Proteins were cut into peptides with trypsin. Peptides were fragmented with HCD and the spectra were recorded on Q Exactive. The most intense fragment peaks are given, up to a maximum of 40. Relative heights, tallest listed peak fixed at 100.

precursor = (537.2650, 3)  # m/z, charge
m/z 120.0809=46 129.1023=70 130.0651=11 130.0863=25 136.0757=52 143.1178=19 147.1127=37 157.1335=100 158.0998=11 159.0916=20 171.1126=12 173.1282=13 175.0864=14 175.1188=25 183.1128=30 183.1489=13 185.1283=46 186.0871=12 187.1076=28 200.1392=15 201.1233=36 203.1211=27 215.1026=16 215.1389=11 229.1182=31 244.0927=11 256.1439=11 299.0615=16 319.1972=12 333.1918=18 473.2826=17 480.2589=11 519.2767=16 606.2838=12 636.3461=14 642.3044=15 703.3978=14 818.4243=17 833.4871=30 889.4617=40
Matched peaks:
y1 +K	147.1127
y2 +W	333.1918
y3 +F	480.2589
y9++	606.2838
b2 +LD	229.1182
b6	642.3044
y1-H2O	129.1023
y1-NH3	130.0863
a2	201.1233
immonium F	120.0809
immonium W	159.0916
Peptide candidates:
1. LDVANEVDHHFWK: confident
Modifications: none; Calculated mass: 1608.7685 Da; Precursor error: +2.9 ppm; Bonds covered: 6 of 12; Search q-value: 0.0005; Precursor neutral mass: 1608.773 Da; Order taken from the database: L1-D2, V3-A4, N5-E6, V7-H10